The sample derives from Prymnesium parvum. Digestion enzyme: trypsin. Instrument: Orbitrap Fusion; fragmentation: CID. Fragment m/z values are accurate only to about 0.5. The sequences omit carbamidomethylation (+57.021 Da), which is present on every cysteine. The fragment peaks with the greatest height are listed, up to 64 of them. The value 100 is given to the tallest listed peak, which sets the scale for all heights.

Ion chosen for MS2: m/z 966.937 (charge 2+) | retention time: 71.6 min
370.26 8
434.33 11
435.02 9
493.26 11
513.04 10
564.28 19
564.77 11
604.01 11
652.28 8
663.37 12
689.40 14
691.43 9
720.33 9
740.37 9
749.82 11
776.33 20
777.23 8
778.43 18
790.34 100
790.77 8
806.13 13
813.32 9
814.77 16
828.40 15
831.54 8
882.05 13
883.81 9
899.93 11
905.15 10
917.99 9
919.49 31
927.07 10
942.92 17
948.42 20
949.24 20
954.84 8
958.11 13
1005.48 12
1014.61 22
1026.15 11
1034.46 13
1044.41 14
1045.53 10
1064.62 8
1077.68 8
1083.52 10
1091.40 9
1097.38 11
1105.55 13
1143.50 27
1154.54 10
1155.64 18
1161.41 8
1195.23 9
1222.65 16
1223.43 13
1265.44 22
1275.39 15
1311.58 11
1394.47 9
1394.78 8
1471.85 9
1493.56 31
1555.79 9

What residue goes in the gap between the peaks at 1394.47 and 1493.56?
The separation is 99.09, consistent with valine (V) at residue mass 99.07.

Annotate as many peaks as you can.
493.26 (y4), 564.28 (y5), 790.34 (y7), 919.49 (y8), 1034.46 (y9), 1105.55 (y10), 1265.44 (y11), 1394.47 (y12), 1493.56 (y13), 882.05 (y16 2+), 828.40 (b8), 1014.61 (b10), 1143.50 (b11), 1222.65 (b12-H2O), 958.11 (p-H2O 2+)

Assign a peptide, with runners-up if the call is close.
VALGVVECADEPEACASR
Confidence in the match: 0.99
Next best: none close

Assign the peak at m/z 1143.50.
Ion b11 is the peak at m/z 1143.50: the first 11 residues (VALGVVECADE), charge 1+.

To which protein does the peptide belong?
Uncharacterized protein (AB1Y20_015554, A0AB34JXI1), residues 74 to 91.

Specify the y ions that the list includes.
y4, y5, y7, y8, y9, y10, y11, y12, y13 and y16.

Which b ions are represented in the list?
b8, b10 and b11.